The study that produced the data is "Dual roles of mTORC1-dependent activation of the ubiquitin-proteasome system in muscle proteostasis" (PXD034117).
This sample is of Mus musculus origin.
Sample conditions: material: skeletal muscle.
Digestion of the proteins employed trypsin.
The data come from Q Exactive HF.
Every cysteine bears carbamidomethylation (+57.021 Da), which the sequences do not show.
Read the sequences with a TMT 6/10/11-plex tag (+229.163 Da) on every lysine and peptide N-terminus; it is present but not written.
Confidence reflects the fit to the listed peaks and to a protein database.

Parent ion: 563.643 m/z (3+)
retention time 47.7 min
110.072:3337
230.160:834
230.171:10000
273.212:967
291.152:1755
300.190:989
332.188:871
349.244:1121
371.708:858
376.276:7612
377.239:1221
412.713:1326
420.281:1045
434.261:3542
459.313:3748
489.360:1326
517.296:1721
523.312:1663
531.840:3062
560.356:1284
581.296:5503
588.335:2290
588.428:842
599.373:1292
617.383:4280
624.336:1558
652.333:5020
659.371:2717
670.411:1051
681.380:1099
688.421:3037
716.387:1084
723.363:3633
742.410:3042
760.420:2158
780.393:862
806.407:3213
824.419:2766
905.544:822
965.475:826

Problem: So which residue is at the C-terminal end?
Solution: The residue is lysine (K).

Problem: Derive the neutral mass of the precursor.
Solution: In daltons, 1687.907, from (m/z − 1.00728) × 3.

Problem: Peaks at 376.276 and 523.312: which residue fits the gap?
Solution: The observed gap, 147.036, agrees with the residue mass of methionine (M) with oxidation, 147.035.

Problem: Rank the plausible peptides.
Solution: FGM[+15.9949]AATLAGTM[+15.9949]K, confident, 99%

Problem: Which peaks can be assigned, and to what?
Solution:
230.171,intact tag
376.276,y1
581.296,b3
652.333,b4
617.383,y4-CH4SO
459.313,y2-CH4SO
434.261,b2
806.407,b6-H2O
688.421,y5-CH4SO
824.419,b6
659.371,b5-CH4SO
588.335,b4-CH4SO
760.420,b6-CH4SO
517.296,b3-CH4SO
523.312,y2
624.336,a4
377.239,b1
349.244,a1
681.380,y4
332.188,y4-H2O 2+

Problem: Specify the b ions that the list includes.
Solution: b1, b2, b3, b4 and b6.

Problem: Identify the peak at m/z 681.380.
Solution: The ion observed at m/z 681.380 is y4. It represents the last 4 residues (GTMK), charge 1+.

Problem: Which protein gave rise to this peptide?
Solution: Very long-chain specific acyl-CoA dehydrogenase, mitochondrial (Acadvl, P50544), residues 343 to 354.